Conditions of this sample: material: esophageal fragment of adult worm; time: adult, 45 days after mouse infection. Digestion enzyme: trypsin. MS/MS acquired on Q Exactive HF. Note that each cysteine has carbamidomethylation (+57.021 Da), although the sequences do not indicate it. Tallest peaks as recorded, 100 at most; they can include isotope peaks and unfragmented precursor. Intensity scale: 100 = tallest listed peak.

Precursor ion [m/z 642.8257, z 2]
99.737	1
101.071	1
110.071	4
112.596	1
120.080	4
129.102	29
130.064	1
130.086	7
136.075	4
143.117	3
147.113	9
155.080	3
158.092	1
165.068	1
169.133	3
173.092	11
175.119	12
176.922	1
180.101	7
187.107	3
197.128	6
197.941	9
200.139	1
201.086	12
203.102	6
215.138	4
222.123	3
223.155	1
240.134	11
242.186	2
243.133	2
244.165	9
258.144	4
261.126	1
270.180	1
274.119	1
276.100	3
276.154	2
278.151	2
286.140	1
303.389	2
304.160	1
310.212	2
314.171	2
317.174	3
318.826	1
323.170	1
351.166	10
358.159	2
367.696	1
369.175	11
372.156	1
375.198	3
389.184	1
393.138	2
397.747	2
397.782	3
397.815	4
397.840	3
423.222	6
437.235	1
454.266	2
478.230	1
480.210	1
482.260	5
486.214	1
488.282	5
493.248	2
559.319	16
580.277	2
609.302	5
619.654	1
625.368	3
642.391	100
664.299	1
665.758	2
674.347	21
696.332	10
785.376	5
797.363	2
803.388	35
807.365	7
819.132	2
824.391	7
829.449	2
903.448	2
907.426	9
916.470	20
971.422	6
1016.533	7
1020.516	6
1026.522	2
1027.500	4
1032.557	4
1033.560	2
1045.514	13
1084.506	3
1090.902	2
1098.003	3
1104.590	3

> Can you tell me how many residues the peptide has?
Its length is 11 residues.

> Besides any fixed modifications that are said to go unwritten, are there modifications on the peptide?
Yes, as follows: cyclisation to pyroglutamate on the N-terminus.

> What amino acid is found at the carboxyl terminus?
Arginine, written R.

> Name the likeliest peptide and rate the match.
* [Gln->pyro-Glu]-QKEIEDALAER, probability 99%

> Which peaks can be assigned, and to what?
803.388 [y7]; 674.347 [y6]; 916.470 [y8]; 559.319 [y5]; 1045.514 [y9]; 175.119 [y1]; 369.175 [b3]; 240.134 [b2]; 351.166 [b3-H2O]; 785.376 [y7-H2O]; 488.282 [y4]; 482.260 [b4]; 1027.500 [y9-H2O]; 222.123 [b2-H2O]; 375.198 [y3]; 454.266 [a4]; 797.363 [b7]; 358.159 [int IED]; 304.160 [y2]; 158.092 [y1-NH3]; 101.071 [imm. Q]
Likely co-fragmented peptide: AELM[Oxidation]QSWFEK, 2+, precursor 642.80. Ions: 147.113 [y1]; 201.086 [b2]; 276.154 [y2]; 314.171 [b3]; 423.222 [y3]; 609.302 [y4]; 696.332 [y5]; 824.391 [y6]; 971.422 [y7]; 1084.506 [y8]